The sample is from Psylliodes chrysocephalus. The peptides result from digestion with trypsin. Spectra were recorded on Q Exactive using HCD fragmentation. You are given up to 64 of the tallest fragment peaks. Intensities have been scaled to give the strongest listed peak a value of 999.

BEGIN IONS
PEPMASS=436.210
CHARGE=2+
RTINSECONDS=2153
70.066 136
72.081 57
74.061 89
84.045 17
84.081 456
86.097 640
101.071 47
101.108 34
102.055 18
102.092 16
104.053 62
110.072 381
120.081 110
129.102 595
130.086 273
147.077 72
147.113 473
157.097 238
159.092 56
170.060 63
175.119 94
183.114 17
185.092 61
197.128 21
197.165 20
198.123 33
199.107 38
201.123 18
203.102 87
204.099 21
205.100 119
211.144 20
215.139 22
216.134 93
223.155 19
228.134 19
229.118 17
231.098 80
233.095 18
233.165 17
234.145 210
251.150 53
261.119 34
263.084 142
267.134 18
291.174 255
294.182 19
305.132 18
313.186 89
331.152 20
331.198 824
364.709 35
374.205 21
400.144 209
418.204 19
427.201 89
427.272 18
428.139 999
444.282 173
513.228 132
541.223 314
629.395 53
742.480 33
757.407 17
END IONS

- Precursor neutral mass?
  Using (m/z − 1.00728) × 2, the mass is 870.405 Da.

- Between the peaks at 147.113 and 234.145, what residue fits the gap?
  The spacing comes out at 87.032. That corresponds to serine (S), residue mass 87.032.

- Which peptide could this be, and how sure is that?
  * C(pyrocam)FHIPSK: 0.90

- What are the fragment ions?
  {"70.066": "immonium P", "84.081": "immonium K-NH3", "86.097": "immonium L/I", "101.108": "immonium K", "110.072": "immonium H", "120.081": "immonium F", "129.102": "y_1-H2O", "130.086": "y_1-NH3", "147.113": "y_1", "157.097": "PS-CO internal", "185.092": "PS internal", "211.144": "IP internal", "216.134": "y_2-H2O", "223.155": "HI-CO internal", "234.145": "y_2", "251.150": "HI internal", "263.084": "a_2", "291.174": "y_5++", "313.186": "y_3-H2O", "331.198": "y_3", "364.709": "y_6++", "400.144": "a_3", "427.201": "prec-H2O++", "428.139": "b_3", "444.282": "y_4", "513.228": "a_4", "541.223": "b_4"}

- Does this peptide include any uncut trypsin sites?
  Missed sites: 0.